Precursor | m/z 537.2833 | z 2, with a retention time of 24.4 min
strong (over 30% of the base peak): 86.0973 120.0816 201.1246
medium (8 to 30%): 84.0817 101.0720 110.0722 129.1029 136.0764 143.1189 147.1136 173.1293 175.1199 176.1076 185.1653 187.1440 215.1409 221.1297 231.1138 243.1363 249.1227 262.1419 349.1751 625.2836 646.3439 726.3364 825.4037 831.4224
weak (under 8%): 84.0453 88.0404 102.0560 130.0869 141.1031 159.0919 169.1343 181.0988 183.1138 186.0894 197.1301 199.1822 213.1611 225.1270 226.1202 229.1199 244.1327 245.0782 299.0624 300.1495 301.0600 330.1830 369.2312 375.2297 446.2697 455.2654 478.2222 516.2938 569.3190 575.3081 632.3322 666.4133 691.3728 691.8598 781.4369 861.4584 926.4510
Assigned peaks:
Imm-L/I: 86.0973
y1-18: 129.1029
y1: 147.1136
Imm-K-17: 84.0817
y2: 262.1419
a2: 215.1409
y6: 646.3439
b2: 243.1363
Imm-Q: 101.0720
y8: 831.4224
y1-17: 130.0869
Imm-E-18: 84.0453
y4: 446.2697
a1: 102.0560
y5: 575.3081
Imm-D: 88.0404
y3: 375.2297
b2-18: 225.1270
y2-18: 244.1327
ID: (+27.99)-TLGQAEALDK (very likely, 85%) or anything else (long shot, 15%)
Mods: formylation on the N-terminus
Molecular formula: C45H76N12O18
Monoisotopic mass: 1072.5401 Da
Precursor error: +11.2 ppm
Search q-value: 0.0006
Organism: Homo sapiens
Order not fixed by the main ion series: T1-L2, G3-Q4

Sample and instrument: Organism(s): Homo sapiens. Sample conditions: material: kidney biopsy, formalin-fixed paraffin-embedded; clinical group: focal segmental glomerulosclerosis (children). Proteins were digested with trypsin. Instrument: Q Exactive HF, HCD.